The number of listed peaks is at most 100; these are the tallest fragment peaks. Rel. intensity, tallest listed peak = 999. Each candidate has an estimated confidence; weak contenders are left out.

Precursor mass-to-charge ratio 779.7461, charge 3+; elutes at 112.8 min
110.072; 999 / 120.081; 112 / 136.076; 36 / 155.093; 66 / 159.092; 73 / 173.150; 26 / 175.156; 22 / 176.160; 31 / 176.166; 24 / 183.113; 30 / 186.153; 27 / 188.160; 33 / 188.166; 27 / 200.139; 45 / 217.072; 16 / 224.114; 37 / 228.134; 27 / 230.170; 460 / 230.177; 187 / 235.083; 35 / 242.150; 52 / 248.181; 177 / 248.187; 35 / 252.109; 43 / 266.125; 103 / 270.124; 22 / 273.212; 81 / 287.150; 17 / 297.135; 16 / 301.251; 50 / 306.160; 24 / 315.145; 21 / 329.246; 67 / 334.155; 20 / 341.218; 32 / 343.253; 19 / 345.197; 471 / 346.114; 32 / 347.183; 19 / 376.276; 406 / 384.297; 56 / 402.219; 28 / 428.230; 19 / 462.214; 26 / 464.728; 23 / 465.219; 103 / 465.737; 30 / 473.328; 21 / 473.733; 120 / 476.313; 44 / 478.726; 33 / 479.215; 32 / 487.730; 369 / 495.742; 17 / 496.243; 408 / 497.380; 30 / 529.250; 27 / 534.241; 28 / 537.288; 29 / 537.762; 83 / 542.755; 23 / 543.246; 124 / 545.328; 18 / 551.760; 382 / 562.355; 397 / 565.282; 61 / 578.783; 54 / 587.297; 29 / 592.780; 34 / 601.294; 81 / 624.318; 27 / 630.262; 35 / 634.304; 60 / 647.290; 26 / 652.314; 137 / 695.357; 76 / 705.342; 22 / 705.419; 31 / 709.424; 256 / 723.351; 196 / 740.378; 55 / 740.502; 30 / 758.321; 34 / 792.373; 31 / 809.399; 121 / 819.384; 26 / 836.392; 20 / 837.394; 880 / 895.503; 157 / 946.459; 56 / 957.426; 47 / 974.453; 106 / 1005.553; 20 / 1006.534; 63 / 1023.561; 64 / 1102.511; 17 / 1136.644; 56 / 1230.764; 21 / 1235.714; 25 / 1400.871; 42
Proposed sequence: (tmt)-N(deam)GYSANHQVIQWFWK(tmt)
Certainty: 0.99
Alternatives: none
Elemental formula: C105[13C]8H159N25[15N]2O27; Calculated monoisotopic mass: 2336.2108 Da; Precursor mass error: +2.4 ppm; Share of listed intensity explained: 74%; Source protein: E3 ubiquitin-protein ligase NEDD4 (NEDD4, P46934); Organism: Homo sapiens; Order not shown by the fragments: none
Identified fragments: 110.072 (immonium H), 120.081 (immonium F), 136.076 (immonium Y), 159.092 (immonium W), 200.139 (internal QV-CO), 224.114 (internal NH-CO), 228.134 (internal QV), 230.170 (tag ion), 242.150 (internal IQ), 252.109 (internal NH), 266.125 (internal HQ), 287.150 (internal QW-CO), 306.160 (internal WF-CO), 315.145 (internal QW), 334.155 (internal WF), 341.218 (internal QVI), 345.197 (b(1)+), 376.276 (y(1)+), 402.219 (b(2)+), 428.230 (internal IQW), 462.214 (internal QWF), 478.726 (b(7)-H2O++), 479.215 (b(7)-NH3++), 487.730 (b(7)++), 537.288 (a(3)+), 542.755 (b(8)-H2O++), 543.246 (b(8)-NH3++), 545.328 (y(2)-NH3+), 551.760 (b(8)++), 562.355 (y(2)+), 565.282 (b(3)+), 592.780 (b(9)-NH3++), 601.294 (b(9)++), 624.318 (a(4)+), 634.304 (b(4)-H2O+), 652.314 (b(4)+), 695.357 (a(5)+), 705.342 (b(5)-H2O+), 709.424 (y(3)+), 723.351 (b(5)+), 809.399 (a(6)+), 819.384 (b(6)-H2O+), 837.394 (b(6)+), 895.503 (y(4)+), 946.459 (a(7)+), 957.426 (b(7)-NH3+), 974.453 (b(7)+), 1006.534 (y(5)-NH3+), 1023.561 (y(5)+), 1102.511 (b(8)+), 1136.644 (y(6)+), 1235.714 (y(7)+)

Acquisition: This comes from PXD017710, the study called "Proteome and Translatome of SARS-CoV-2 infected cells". The sample was sourced from Homo sapiens. Conditions of this sample: run type: fraction series; material: cells; fraction: 8. The peptides come from proteins digested with trypsin. Setup: Q Exactive HF, HCD.